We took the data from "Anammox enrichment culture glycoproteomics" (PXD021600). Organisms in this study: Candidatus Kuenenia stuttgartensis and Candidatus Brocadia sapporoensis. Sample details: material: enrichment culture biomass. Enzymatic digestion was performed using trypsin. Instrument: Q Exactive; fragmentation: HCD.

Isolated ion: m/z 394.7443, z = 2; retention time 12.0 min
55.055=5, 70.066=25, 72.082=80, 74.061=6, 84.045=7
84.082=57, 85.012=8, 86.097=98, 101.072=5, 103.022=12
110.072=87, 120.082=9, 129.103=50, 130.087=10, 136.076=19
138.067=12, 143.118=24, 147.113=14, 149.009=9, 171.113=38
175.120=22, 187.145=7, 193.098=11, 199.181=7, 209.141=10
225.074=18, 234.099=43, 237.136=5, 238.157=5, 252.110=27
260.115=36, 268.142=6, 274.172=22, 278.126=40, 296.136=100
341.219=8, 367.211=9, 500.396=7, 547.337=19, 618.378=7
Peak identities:
175.12 → y1+ +R
547.34 → y4+ +PFK
274.17 → y4++
618.38 → y5+ +A
171.11 → b2+ +VA
143.12 → a2+
70.07 → immonium P
72.08 → immonium V
84.08 → immonium K-NH3
120.08 → immonium F
Best match: VAAPFKR (fairly confident, 95%)
Calculated monoisotopic mass: 787.4705 Da | Precursor error: +4.5 ppm | Explained intensity: 31% | Taxon: Kuenenia stuttgartiensis | Stretches of unproven order: V1-A2, P4-K6